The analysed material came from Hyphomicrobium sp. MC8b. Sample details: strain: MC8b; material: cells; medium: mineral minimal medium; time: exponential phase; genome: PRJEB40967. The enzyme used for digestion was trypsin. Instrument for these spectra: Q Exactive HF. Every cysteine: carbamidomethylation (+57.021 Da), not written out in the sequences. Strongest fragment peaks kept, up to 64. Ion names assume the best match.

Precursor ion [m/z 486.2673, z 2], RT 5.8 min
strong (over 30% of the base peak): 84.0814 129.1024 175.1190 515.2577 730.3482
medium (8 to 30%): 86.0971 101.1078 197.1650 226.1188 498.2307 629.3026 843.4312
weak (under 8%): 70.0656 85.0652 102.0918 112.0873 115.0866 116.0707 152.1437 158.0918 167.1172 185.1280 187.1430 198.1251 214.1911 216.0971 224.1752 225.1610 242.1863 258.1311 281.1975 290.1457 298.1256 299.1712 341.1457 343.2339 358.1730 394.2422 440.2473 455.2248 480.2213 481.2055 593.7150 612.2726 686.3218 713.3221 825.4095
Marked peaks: 175.1190 (y1 +R) | 290.1457 (y2 +D) | 515.2577 (y4 +PQ) | 258.1311 (y4^2+) | 629.3026 (y5 +N) | 730.3482 (y6 +T) | 843.4312 (y7 +I) | 242.1863 (b2 +KI) | 343.2339 (b3 +T) | 158.0918 (y1-NH3) | 498.2307 (y4-NH3) | 612.2726 (y5-NH3) | 713.3221 (y6-NH3) | 224.1752 (b2-H2O) | 225.1610 (b2-NH3) | 440.2473 (b4-NH3) | 101.1078 (a1) | 214.1911 (a2) | 198.1251 (PQ-CO internal) | 216.0971 (TN internal) | 226.1188 (PQ internal) | 341.1457 (PQD internal) | 70.0656 (Imm-P) | 84.0814 (Imm-K-NH3) | 86.0971 (Imm-L/I) | 112.0873 (Imm-R-NH3)
Possible peptides:
#1 KITNPQDR, probability 99%
Elemental formula: C40H70N14O14
Monoisotopic mass: 970.5196 Da
Bond coverage: 6 of 7
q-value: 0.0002
Measured neutral mass: 970.520 Da
Order not fixed by the main ion series: P5-Q6